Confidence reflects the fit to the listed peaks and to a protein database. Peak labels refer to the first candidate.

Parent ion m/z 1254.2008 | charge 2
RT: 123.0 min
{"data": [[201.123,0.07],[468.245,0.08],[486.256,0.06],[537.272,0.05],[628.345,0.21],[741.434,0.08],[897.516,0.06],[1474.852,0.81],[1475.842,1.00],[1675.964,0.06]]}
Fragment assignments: y(7) = 628.345, y(8) +I = 741.434, y(10) +GV = 897.516, y(16) = 1474.852, b(2) +SL = 201.123, b(5) +IDG = 486.256, b(5)-H2O = 468.245
Candidate sequences: {"SLIDGLSFSLPPNGIVGVIGPNGVGK": "weak, 60%"}

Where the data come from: The sample derives from Microbacterium sp. Conditions of this sample: strain: HG3. The digestion used trypsin. The mass spectrometer used for acquisition was Q Exactive HF.